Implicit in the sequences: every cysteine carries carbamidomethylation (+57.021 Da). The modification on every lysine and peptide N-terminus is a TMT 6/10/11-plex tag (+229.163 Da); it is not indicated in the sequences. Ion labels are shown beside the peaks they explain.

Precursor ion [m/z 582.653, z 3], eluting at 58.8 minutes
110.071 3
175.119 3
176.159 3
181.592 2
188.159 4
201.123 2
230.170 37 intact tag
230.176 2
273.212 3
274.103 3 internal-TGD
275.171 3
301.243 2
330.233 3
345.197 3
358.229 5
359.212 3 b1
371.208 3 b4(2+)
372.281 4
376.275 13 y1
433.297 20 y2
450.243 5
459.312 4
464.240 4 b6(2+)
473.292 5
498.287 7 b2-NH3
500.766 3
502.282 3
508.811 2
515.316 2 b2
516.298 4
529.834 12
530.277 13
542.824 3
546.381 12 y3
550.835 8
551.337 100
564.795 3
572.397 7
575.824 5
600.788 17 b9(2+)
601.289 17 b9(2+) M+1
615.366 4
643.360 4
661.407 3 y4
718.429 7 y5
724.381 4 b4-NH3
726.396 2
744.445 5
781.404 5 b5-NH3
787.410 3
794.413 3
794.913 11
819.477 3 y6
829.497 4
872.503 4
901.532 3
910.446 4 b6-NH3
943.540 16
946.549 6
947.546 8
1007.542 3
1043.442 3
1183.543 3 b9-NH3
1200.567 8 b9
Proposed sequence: ERPEGETGDLGK, almost certain
Elemental formula: C68[13C]8H126N18[15N]2O26 | Monoisotopic mass: 1744.9361 Da | Backbone bonds with an ion: 9 of 11 | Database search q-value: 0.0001 | Measured neutral mass: 1744.937 Da | Residues whose order the peaks leave open: P3-E4, G5-E6

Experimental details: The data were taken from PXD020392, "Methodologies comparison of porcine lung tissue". The biological material was derived from Sus scrofa domesticus. Conditions of this sample: material: lung tissue; tmt mix: control and hydrogen sulfide inhalation lung samples; fraction: fraction 4. The protein sample was treated with trypsin for digestion. Acquisition details: instrument Orbitrap Fusion Lumos, fragmentation HCD.